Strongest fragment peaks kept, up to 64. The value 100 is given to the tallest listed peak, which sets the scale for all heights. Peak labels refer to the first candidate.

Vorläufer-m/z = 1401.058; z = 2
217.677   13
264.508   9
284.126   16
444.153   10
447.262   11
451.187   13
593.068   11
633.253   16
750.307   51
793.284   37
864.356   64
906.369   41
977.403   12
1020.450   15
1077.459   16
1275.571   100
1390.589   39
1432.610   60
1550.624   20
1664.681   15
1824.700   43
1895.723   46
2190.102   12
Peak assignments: 284.126 -> int. PDA; 444.153 -> int. PDAC(+57.02); 633.253 -> b6; 750.307 -> y7; 793.284 -> b7; 864.356 -> y8; 906.369 -> b8; 977.403 -> b9; 1020.450 -> y10; 1077.459 -> y11; 1275.571 -> y13; 1390.589 -> y14; 1550.624 -> y15; 1664.681 -> y16; 1824.700 -> y17; 1895.723 -> y18
Best hit: FSDPDAC(+57.02)IAC(+57.02)NC(+57.02)DPTGGVNGGEC(+57.02)EAK
Posterior probability: 0.90
Runners-up: none
PTMs: carbamidomethylation on C7, carbamidomethylation on C10, carbamidomethylation on C12 and carbamidomethylation on C23
Calculated monoisotopic mass: 2800.0833 Da
Matched intensity: 81%
Backbone bonds with an ion: 12 of 25
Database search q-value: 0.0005
Species: Nematostella vectensis
Neutral mass: 2800.101 Da

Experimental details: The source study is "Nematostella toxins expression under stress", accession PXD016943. Biological source: Nematostella vectensis. Three female polyps per tube frozen in liquid nitrogen, lysed in 8 M urea/400 mM ammonium bicarbonate, centrifuged, BCA assay; 10 µg protein analysed by LC-MS/MS on Q Exactive Plus, label-free quantification, technical triplicates. Sample conditions: material: whole polyps (3 females pooled); strain: North Carolina population; treatment: control (20 °C, normal conditions). Protease for the digest: trypsin. Tandem mass spectra were obtained by HCD.